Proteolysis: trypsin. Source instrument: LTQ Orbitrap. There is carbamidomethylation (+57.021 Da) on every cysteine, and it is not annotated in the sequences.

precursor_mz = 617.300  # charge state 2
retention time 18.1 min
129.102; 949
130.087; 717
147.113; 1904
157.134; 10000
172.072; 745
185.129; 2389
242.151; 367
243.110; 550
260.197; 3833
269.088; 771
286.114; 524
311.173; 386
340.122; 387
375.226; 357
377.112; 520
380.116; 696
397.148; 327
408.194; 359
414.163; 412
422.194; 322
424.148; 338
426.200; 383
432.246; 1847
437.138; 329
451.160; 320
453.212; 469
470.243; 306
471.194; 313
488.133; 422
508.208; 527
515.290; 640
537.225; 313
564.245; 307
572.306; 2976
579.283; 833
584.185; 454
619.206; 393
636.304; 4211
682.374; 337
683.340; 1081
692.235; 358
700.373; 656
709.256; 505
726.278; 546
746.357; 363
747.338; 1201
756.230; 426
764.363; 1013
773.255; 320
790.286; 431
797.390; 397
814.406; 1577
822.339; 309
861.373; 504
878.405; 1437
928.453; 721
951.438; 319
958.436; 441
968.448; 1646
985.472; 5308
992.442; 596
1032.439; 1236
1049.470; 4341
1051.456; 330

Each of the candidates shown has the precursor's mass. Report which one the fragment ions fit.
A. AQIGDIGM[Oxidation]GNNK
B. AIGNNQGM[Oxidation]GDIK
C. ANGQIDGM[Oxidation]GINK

Option B. Matched b and y fragment ions: 1 for A, 12 for B and 2 for C.

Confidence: 99%
Identified fragments:
m/z 129.102: y1-H2O
m/z 130.087: y1-NH3
m/z 147.113: y1
m/z 157.134: a2
m/z 172.072: int GN
m/z 185.129: b2
m/z 242.151: b3
m/z 243.110: int NQ
m/z 260.197: y2
m/z 286.114: int GNN
m/z 375.226: y3
m/z 377.112: int GM[Oxidation]GD
m/z 432.246: y4
m/z 453.212: b5-NH3
m/z 572.306: y6-CH4SO
m/z 579.283: y5
m/z 636.304: y6
m/z 746.357: y7-H2O
m/z 747.338: y7-NH3
m/z 764.363: y7
m/z 814.406: y8-CH4SO
m/z 861.373: y8-NH3
m/z 878.405: y8
m/z 928.453: y9-CH4SO
m/z 985.472: y10-CH4SO
m/z 992.442: y9
m/z 1032.439: y10-NH3
m/z 1049.470: y10